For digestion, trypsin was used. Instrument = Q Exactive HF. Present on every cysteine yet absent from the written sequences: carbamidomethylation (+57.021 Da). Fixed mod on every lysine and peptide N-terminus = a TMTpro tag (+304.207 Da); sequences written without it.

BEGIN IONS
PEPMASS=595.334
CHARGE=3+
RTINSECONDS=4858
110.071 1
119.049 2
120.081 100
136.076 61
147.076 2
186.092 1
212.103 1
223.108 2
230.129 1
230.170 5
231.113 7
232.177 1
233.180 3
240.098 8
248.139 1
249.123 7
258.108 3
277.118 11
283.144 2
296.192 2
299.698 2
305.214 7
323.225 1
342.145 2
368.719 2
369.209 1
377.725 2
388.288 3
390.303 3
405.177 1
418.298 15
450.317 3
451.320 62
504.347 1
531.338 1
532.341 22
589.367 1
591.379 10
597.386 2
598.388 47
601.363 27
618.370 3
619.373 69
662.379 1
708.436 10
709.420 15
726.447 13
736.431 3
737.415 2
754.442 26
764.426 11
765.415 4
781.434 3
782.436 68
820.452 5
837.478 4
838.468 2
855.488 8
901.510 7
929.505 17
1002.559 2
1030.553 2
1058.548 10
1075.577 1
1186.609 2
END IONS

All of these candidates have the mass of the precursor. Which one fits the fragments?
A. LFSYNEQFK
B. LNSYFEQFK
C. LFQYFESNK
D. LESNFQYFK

B, which is LNSYFEQFK. Matched ions (b and y): 9 for A, 13 for B, 3 for C and 5 for D.

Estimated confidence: 99%
Marked peaks: Imm-F (120.081), Imm-Y (136.076), internal EQ-H2O (240.098), internal FE-CO (249.123), internal EQ (258.108), internal FE (277.118), y2^2 (299.698), intact tag (305.214), a1 (390.303), internal FEQ (405.177), b1 (418.298), y1 (451.320), a2 (504.347), b2 (532.341), a3 (591.379), y2 (598.388), b3-H2O (601.363), b3 (619.373), y3-H2O (708.436), y3-NH3 (709.420), y3 (726.447), a4 (754.442), b4-H2O (764.426), b4-NH3 (765.415), b4 (782.436), y4-H2O (837.478), y4-NH3 (838.468), y4 (855.488), a5 (901.510), b5 (929.505), y5 (1002.559), a6 (1030.553), b6 (1058.548), b7 (1186.609)